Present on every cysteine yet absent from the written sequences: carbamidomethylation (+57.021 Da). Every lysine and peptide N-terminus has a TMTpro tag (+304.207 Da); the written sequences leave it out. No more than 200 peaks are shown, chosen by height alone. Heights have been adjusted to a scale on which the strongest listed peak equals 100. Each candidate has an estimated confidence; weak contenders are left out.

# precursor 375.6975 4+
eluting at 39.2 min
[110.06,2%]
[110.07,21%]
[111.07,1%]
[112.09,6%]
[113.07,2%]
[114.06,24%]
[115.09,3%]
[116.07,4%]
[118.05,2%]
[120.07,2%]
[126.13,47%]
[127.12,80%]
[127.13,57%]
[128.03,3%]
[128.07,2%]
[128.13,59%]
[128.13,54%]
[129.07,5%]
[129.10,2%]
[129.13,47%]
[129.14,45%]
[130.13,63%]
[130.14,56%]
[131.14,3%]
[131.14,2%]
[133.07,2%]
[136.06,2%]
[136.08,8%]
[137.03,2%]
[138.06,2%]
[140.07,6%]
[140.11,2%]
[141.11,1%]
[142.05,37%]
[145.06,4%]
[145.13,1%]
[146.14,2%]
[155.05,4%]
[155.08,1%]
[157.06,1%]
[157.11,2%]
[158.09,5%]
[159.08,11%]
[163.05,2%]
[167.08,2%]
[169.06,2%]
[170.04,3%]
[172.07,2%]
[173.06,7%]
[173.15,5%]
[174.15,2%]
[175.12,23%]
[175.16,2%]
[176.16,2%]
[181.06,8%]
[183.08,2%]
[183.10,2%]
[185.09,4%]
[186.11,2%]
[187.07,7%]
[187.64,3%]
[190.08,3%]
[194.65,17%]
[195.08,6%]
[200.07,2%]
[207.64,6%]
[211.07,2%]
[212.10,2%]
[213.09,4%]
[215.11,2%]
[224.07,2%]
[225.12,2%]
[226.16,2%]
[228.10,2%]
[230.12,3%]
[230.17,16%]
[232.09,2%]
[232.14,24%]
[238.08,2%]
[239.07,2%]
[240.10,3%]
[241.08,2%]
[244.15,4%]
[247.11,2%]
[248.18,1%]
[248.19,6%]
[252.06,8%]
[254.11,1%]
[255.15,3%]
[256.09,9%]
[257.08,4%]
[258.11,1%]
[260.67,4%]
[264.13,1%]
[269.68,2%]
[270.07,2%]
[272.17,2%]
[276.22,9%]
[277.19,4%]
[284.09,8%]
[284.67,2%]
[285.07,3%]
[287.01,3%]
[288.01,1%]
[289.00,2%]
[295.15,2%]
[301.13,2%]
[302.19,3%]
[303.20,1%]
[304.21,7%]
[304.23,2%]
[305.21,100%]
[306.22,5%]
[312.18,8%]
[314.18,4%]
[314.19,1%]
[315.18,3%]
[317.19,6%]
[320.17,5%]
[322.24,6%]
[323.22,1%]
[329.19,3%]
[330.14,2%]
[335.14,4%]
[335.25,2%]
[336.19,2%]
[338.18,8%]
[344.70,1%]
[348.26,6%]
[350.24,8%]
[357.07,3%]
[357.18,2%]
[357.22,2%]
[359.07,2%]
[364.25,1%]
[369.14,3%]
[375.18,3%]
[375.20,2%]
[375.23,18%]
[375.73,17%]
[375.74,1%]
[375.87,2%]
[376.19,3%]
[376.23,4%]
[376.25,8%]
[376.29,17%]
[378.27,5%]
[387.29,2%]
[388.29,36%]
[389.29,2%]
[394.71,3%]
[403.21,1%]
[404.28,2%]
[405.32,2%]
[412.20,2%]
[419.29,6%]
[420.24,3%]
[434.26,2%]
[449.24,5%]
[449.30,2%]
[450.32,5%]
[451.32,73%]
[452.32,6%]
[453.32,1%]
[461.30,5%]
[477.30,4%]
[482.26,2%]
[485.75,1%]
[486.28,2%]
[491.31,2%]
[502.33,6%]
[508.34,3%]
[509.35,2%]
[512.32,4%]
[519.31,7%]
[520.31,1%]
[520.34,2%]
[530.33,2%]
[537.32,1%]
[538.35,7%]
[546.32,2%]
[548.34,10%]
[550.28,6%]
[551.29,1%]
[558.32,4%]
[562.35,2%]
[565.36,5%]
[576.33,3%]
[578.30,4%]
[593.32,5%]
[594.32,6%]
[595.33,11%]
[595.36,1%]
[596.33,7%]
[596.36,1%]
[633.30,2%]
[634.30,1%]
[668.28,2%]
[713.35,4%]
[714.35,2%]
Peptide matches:
1. PQEQYTHHR (fairly high)
Chemical formula: C59[13C]7H99N19[15N]2O19
Monoisotopic mass: 1498.7602 Da
Error: +0.5 ppm
Matched intensity: 48%
Protein match: Delta-sarcoglycan (SGCD, Q92629)
Location: 2-10
Protein's organism: Homo sapiens
Measured neutral mass: 1498.761 Da
Residues whose order the peaks leave open: P1-Q2, E3-Q4
Fragment matches: y1 (175.12), y2 (312.18), y3 (449.24), y3^2+ (225.12), y4 (550.28), y5 (713.35), y5^2+ (357.18), b2 (530.33), y1-H2O (157.11), y1-NH3 (158.09), y2-NH3 (295.15), y6-H2O^2+ (412.20), b2-H2O (512.32), a2 (502.33), imm. H (110.07), imm. R-NH3 (112.09), imm. Y (136.08), tag ion (305.21), reporter ion (126.13), reporter ion (127.12), reporter ion (127.13), reporter ion (128.13), reporter ion (128.13), reporter ion (129.13), reporter ion (129.14), reporter ion (130.13), reporter ion (130.14), reporter ion (131.14), reporter ion (131.14), imm. H isotope (111.07), tag ion isotope (306.22), y4 isotope (551.29), y5 isotope (714.35)

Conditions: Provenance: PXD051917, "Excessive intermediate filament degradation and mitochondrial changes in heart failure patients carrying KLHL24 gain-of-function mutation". The biological source of the sample is Homo sapiens. The study asks how a gain-of-function mutation in the ubiquitin ligase adaptor KLHL24 causes heart failure. It compares patient-derived induced pluripotent stem cell cardiomyocytes carrying the mutation with gene-repaired isogenic controls by TMT proteomics, and patient left ventricle tissue with control tissue by label-free proteomics. The proteins underwent trypsin digestion. Acquisition: HCD on Orbitrap Exploris 480.